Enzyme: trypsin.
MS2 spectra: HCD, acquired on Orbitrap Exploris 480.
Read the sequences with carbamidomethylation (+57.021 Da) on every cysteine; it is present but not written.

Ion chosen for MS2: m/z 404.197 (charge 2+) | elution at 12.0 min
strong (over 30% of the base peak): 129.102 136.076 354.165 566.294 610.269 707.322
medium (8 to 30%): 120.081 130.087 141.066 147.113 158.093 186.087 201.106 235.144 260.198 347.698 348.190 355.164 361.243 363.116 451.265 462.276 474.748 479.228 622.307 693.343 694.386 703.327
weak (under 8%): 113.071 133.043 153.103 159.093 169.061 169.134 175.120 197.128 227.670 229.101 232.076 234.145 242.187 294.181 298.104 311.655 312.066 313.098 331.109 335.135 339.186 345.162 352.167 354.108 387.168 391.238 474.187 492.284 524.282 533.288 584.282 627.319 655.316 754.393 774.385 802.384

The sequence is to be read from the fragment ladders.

The precursor at m/z 404.197 with charge 2+ has a neutral mass of 806.379 Da.

We read the y series from the C-terminus, starting from water plus a proton (19.018):
y1 147.113: +128.095 = K
y2 260.198: +113.085 = L/I
y3 391.238: +131.040 = M
y4 462.276: +71.038 = A
y5 622.307: +160.031 = C(+57.02)
y6 693.343: +71.036 = A
Going from the last y ion to the whole peptide (MH+): 114.04 = N

We match the spectrum to NACAMLK, calculated mass 806.378 Da. Telling L from I takes more than these masses.

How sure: 0.99
Interpreted peaks: {"y1+": 147.11, "y2+": 260.20, "y3+": 391.24, "y4+": 462.28, "y5+": 622.31, "y5++": 311.66, "y6+": 693.34, "b2+": 186.09, "y1-H2O+": 129.10, "y1-NH3+": 130.09, "y2-H2O+": 242.19, "b2-NH3+": 169.06, "a2+": 158.09, "int. CAM": 363.12, "imm. C(cam)": 133.04}